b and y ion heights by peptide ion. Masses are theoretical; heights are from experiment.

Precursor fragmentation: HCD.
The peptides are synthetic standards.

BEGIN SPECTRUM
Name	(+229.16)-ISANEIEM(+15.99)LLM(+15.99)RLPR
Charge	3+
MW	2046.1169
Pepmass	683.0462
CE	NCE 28
175.119   44 [y1];
271.182   15 [y4++];
272.172   58 [y2];
343.254   52 [b1];
385.256   19 [y3];
457.784   15 [y7++];
531.302   76 [y8++];
652.365   100 [y10++];
744.409   84 [b5];
831.941   29 [b12++];
852.942   29 [y14++];
888.483   51 [b13++];
986.536   33 [b7]
END SPECTRUM

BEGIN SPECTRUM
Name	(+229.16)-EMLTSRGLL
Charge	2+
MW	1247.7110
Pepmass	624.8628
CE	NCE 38
132.102   23 [y1];
245.186   21 [y2];
359.213   84 [b1];
458.309   12 [y4];
474.263   100 [b6++];
490.253   55 [b2];
502.773   34 [b7++];
559.315   55 [b8++];
603.337   88 [b3];
646.388   31 [y6];
704.385   65 [b4];
759.472   37 [y7];
791.417   41 [b5];
890.513   77 [y8]
END SPECTRUM

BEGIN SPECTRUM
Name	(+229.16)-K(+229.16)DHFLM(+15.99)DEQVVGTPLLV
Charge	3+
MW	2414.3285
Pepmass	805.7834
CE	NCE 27
231.170   25 [y2];
351.731   3 [b2++];
441.307   51 [y4];
542.355   3 [y5];
681.368   10 [b7++];
702.455   3 [b2];
745.889   13 [b8++];
809.919   52 [b9++];
859.453   100 [b10++];
908.987   74 [b11++];
937.498   34 [b12++];
988.022   69 [b13++];
1093.090   25 [b15++]
END SPECTRUM

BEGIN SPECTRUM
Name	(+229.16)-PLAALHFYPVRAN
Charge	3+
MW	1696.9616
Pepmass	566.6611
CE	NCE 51
133.061   2 [y1];
204.098   2 [y2];
327.223   3 [b1];
360.199   4 [y3];
416.766   4 [b6++];
440.307   47 [b2];
459.267   2 [y4];
511.344   100 [b3];
556.320   13 [y5];
582.381   99 [b4];
695.465   25 [b5];
719.383   6 [y6];
866.452   4 [y7]
END SPECTRUM

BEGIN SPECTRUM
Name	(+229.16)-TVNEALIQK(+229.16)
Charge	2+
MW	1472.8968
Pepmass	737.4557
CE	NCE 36
331.218   63 [b1];
376.276   54 [y1];
430.286   34 [b2];
504.334   68 [y2];
544.329   24 [b3];
617.418   47 [y3];
673.372   71 [b4];
730.502   32 [y4];
744.409   91 [b5];
801.540   35 [y5];
857.493   100 [b6];
930.582   14 [y6];
970.577   47 [b7];
1044.625   27 [y7];
1098.636   18 [b8];
1143.693   20 [y8]
END SPECTRUM

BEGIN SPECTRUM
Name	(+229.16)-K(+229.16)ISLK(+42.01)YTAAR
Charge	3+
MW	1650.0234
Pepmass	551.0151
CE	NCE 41
175.119   80 [y1];
246.156   7 [y2];
294.218   31 [b1++];
317.193   9 [y3];
350.760   20 [b2++];
394.276   48 [b3++];
418.241   20 [y4];
450.818   24 [b4++];
535.871   100 [b5++];
581.304   32 [y5];
587.428   16 [b1];
617.402   25 [b6++];
667.926   14 [b7++];
738.963   6 [b9++];
751.410   21 [y6];
787.544   7 [b3];
864.494   11 [y7];
951.526   26 [y8];
1064.610   17 [y9];
1070.734   4 [b5]
END SPECTRUM

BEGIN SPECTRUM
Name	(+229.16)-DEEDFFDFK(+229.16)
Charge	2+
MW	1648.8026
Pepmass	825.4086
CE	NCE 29
345.197   15 [b1];
376.276   20 [y1];
474.240   12 [b2];
523.344   100 [y2];
603.282   11 [b3];
638.371   11 [y3];
718.309   58 [b4];
865.378   5 [b5];
932.508   42 [y5];
1012.446   4 [b6];
1047.535   14 [y6];
1127.473   87 [b7];
1176.578   8 [y7];
1305.620   11 [y8]
END SPECTRUM

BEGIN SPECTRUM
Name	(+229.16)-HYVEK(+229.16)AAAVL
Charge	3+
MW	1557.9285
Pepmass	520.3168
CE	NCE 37
132.102   14 [y1];
184.118   2 [b1++];
231.170   13 [y2];
265.650   13 [b2++];
315.184   14 [b3++];
367.229   41 [b1];
379.705   21 [b4++];
530.292   26 [b2];
558.334   31 [b5++];
593.853   36 [b6++];
629.361   100 [b3];
664.890   74 [b8++];
714.424   5 [b9++];
758.403   2 [b4];
930.582   1 [y7]
END SPECTRUM